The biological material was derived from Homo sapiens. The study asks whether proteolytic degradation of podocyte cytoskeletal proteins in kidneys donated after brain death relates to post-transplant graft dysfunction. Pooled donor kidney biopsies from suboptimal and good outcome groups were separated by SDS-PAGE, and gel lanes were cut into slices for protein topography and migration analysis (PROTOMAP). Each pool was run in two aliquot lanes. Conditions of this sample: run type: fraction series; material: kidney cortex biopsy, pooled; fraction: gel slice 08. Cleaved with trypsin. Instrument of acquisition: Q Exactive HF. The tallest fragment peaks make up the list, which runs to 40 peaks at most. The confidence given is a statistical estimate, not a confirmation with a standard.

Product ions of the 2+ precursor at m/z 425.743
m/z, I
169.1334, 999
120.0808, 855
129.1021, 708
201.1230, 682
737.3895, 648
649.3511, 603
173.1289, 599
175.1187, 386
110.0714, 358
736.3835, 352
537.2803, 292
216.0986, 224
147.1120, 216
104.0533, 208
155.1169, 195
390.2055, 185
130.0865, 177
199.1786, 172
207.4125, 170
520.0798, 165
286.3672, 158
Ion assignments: y1 at 175.12 | y3 at 390.21 | y4 at 537.28 | y6 at 737.39 | b2 at 201.12 | a2 at 173.13 | internal QS at 216.10 | imm(F) at 120.08
Possible peptides:
  LSLFQSR | 0.98
Modified residues: none
Bonds covered: 5 of 6
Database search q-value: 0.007
Protein: F-BAR and double SH3 domains protein 2 (FCHSD2, O94868)
Protein's organism: Homo sapiens
Observed mass: 849.471 Da